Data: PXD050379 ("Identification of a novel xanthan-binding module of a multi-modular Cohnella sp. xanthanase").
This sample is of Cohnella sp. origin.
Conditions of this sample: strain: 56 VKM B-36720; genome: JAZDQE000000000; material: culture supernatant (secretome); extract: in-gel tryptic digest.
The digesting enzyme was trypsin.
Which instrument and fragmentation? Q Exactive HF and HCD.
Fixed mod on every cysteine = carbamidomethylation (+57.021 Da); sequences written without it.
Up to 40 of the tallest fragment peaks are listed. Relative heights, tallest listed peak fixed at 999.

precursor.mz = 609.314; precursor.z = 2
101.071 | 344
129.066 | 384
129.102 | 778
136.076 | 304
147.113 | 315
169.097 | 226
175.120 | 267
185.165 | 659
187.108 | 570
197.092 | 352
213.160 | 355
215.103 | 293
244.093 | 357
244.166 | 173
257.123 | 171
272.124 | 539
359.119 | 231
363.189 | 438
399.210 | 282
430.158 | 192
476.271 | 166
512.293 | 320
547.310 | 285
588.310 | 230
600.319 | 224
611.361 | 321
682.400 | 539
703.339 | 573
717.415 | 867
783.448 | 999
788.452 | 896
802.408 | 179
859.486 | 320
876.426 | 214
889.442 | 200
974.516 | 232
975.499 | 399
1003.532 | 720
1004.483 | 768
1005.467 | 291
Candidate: [Acetyl]-TAGYTAVISHR 0.85; alternatively none of these 0.15
Theoretical neutral mass: 1216.6200 Da
Bond coverage: 8 of 10
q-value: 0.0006
Source protein: Enolase (eno, A0ABT6TPL8)
Precursor neutral mass: 1216.613 Da
Residues whose order the peaks leave open: T1-A2, S9-H10
What each peak is:
136.08	immonium Y
175.12	y1
187.11	a2
197.09	b2-H2O
215.10	b2
272.12	b3
399.21	y3
512.29	y4
611.36	y5
682.40	y6
783.45	y7
1003.53	y9